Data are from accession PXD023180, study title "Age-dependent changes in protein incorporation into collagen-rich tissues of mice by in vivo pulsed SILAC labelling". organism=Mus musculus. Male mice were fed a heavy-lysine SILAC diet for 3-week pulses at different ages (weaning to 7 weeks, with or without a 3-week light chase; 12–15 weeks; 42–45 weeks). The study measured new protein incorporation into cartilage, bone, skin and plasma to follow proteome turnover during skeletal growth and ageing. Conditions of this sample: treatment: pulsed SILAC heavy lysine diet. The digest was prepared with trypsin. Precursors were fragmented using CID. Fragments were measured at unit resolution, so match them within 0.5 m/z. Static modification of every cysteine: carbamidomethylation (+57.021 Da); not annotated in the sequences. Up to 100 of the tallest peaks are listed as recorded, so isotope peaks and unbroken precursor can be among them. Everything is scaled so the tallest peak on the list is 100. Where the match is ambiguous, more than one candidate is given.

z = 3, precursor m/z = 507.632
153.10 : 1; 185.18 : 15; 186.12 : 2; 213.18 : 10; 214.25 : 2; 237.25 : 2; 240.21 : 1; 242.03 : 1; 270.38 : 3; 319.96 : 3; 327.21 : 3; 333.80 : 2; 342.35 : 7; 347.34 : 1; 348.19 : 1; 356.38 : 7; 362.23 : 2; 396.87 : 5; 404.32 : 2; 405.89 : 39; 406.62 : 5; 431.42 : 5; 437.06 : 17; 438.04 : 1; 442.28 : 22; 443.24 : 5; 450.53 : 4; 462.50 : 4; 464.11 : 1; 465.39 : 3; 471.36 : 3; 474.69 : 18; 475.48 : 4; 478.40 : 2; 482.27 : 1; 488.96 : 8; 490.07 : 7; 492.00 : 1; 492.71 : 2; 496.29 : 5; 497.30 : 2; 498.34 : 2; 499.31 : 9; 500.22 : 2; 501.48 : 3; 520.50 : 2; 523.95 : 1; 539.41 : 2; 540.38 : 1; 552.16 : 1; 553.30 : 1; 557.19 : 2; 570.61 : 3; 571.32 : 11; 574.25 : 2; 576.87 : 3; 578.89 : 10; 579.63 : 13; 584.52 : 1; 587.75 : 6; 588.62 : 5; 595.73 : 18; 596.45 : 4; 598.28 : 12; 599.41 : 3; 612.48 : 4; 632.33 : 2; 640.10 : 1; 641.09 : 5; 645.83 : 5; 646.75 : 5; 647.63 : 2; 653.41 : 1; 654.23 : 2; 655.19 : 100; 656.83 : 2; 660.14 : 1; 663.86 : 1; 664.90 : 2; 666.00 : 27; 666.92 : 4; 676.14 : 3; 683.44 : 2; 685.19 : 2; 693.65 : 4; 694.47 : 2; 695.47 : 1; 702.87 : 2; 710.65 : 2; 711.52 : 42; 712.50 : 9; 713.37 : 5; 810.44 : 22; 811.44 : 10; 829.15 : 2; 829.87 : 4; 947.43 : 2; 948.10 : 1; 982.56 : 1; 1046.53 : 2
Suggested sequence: VLK(+6)QVHPDTGISSK(+6)
Confidence in the match: very strong, 99%
Mods: a heavy SILAC label on K3 and a heavy SILAC label on K14
Formula: C54[13C]12H113N19O21
Calculated mass: 1519.8761 Da
Cleavages seen: 7 of 13
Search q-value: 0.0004
Assignments: 655.19 is y12²⁺ | 711.52 is b6 or y13²⁺ | 405.89 is y8²⁺ | 810.44 is y8 | 474.69 is y9²⁺ or y13³⁺ | 437.06 is y12³⁺ | 185.18 is a2 | 598.28 is y6 | 213.18 is b2 | 811.44 is y8 13C | 578.89 is y11-H2O²⁺ | 587.75 is y11²⁺ | 462.50 is b8²⁺ | 599.41 is y6 13C | 327.21 is y3 | 947.43 is y9 | 1046.53 is y10